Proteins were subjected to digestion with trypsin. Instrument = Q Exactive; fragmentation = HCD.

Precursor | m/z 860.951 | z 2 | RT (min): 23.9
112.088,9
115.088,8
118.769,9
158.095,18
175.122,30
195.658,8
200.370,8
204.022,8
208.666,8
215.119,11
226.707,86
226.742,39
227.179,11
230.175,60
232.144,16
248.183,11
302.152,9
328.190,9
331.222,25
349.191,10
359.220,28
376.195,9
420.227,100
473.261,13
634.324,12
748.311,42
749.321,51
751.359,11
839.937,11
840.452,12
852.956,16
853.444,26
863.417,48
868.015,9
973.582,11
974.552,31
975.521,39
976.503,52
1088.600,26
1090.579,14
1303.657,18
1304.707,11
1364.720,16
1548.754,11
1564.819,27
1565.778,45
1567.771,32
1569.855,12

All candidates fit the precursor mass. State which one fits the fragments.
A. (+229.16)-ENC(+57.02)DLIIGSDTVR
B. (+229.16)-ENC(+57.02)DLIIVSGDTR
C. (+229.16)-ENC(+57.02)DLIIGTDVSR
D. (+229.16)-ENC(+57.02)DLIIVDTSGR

The answer is D, (+229.16)-ENC(+57.02)DLIIVDTSGR. The b and y ion matches total 7 for A, 7 for B, 7 for C and 9 for D.

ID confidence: very strong
Peaks accounted for: 112.088 [immonium R-NH3] | 158.095 [y1-NH3+] | 175.122 [y1+] | 215.119 [y2-NH3+] | 230.175 [whole tag] | 232.144 [y2+] | 302.152 [y3-NH3+] | 328.190 [int. IVD] | 331.222 [a1+] | 359.220 [b1+] | 420.227 [y4+] | 473.261 [b2+] | 634.324 [y6+] | 748.311 [b4+] | 973.582 [y9+] | 1088.600 [y10+]